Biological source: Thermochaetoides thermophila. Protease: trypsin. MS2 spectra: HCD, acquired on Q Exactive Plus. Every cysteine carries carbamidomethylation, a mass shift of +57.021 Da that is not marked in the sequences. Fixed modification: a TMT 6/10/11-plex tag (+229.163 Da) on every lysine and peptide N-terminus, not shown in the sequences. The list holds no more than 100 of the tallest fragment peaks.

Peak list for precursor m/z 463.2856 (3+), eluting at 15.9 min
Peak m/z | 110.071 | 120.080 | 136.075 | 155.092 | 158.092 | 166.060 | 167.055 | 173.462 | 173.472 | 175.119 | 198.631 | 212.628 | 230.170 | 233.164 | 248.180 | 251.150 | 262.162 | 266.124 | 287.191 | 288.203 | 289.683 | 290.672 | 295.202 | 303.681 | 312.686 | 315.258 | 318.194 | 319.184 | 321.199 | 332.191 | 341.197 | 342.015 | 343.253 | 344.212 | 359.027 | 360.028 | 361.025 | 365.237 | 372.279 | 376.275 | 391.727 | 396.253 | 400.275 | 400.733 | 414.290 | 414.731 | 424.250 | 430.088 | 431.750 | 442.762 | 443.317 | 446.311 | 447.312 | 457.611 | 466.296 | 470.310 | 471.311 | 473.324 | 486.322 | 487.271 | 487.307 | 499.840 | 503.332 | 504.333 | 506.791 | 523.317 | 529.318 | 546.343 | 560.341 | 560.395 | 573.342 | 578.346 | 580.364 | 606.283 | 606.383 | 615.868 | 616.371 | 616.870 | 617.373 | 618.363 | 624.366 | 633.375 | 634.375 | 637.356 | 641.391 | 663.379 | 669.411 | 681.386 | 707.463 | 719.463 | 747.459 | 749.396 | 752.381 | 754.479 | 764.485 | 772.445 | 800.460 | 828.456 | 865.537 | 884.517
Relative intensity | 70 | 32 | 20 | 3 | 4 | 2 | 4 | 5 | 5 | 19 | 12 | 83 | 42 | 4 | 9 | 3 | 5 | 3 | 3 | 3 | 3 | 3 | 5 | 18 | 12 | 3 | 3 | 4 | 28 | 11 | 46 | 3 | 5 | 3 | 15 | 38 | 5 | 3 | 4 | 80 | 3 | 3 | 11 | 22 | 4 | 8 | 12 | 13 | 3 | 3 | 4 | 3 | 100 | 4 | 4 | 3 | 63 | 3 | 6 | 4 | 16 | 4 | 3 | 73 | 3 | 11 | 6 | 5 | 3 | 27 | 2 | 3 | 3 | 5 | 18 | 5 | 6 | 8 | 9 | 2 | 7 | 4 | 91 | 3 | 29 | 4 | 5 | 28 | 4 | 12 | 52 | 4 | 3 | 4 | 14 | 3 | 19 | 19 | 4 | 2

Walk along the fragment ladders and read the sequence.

The precursor m/z of 463.2856 at charge 3+ translates to a neutral mass of 1386.835 Da.

y series read C-terminus first; origin at water plus a proton (19.018):
y1 376.275: +357.257 = K(+229.16)
y2 504.333: +128.058 = Q
y3 641.391: +137.058 = H
y4 754.479: +113.088 = L/I
Delta mass, final y ion to intact peptide (MH+): 633.36 = a gap, not read here

From a start of one proton (1.007), the b ions read from the N-terminal end:
b1 287.191: +286.184 = G with the terminal +229.16
b2 400.275: +113.084 = L/I
b3 471.311: +71.036 = A
b4 634.375: +163.064 = Y
b5 747.459: +113.084 = L/I
b6 884.517: +137.058 = H
Gap from the last b ion to MH+ - H2O: 485.31 = a gap that could be K(+229.16) + Q

Result: GLAYLHQK, 1386.839 Da (calculated). The mass differences alone cannot distinguish L from I.

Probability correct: 0.99
Assignments: 110.071 [imm(H)]; 136.075 [imm(Y)]; 230.170 [whole tag]; 251.150 [LH internal]; 266.124 [HQ internal]; 287.191 [b1]; 312.686 [y3-NH3^2]; 321.199 [y3^2]; 372.279 [a2]; 376.275 [y1]; 400.275 [b2]; 442.762 [b6^2]; 443.317 [a3]; 457.611 [precursor-NH3^3]; 471.311 [b3]; 486.322 [y2-H2O]; 487.307 [y2-NH3]; 504.333 [y2]; 506.791 [b7^2]; 606.383 [a4]; 624.366 [y3-NH3]; 634.375 [b4]; 641.391 [y3]; 719.463 [a5]; 747.459 [b5]; 754.479 [y4]; 884.517 [b6]